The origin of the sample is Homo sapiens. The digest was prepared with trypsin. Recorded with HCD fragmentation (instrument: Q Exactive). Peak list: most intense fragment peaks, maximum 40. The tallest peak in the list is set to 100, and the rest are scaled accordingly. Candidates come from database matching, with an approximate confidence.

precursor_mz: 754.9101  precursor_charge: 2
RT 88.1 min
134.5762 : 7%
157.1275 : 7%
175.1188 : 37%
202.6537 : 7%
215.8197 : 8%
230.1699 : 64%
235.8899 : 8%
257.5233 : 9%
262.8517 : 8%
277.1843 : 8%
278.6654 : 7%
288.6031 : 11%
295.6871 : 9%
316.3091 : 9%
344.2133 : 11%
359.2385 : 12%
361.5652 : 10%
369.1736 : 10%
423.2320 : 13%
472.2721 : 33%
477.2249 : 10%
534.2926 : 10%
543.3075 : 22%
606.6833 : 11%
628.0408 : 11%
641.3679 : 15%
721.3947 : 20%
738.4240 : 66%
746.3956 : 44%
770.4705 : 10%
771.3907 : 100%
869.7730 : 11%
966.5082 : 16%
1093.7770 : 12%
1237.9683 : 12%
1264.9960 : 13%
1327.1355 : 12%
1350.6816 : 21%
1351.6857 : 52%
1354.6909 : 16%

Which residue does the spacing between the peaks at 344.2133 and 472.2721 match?
It works out to 128.0588, which fits glutamine (Q) (residue mass 128.0586).

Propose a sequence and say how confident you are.
[TMT6plex]-NQANNPPANALR
Match confidence: 99%
Next best: none

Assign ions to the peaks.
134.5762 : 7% [n/a]
157.1275 : 7% [n/a]
175.1188 : 37% [y1]
202.6537 : 7% [n/a]
215.8197 : 8% [n/a]
230.1699 : 64% [cleaved tag]
235.8899 : 8% [n/a]
257.5233 : 9% [n/a]
262.8517 : 8% [n/a]
277.1843 : 8% [n/a]
278.6654 : 7% [n/a]
288.6031 : 11% [n/a]
295.6871 : 9% [n/a]
316.3091 : 9% [n/a]
344.2133 : 11% [b1]
359.2385 : 12% [y3]
361.5652 : 10% [n/a]
369.1736 : 10% [n/a]
423.2320 : 13% [n/a]
472.2721 : 33% [b2]
477.2249 : 10% [n/a]
534.2926 : 10% [n/a]
543.3075 : 22% [b3]
606.6833 : 11% [n/a]
628.0408 : 11% [n/a]
641.3679 : 15% [y6]
721.3947 : 20% [y7-NH3]
738.4240 : 66% [y7]
746.3956 : 44% [precursor-NH3 2+]
770.4705 : 10% [n/a]
771.3907 : 100% [b5]
869.7730 : 11% [n/a]
966.5082 : 16% [y9]
1093.7770 : 12% [n/a]
1237.9683 : 12% [n/a]
1264.9960 : 13% [n/a]
1327.1355 : 12% [n/a]
1350.6816 : 21% [n/a]
1351.6857 : 52% [n/a]
1354.6909 : 16% [n/a]

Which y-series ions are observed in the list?
y1, y3, y6, y7 and y9.

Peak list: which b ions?
b1, b2, b3 and b5.

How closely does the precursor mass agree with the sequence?
The deviation from the calculated m/z of 754.9102 is -0.1 ppm.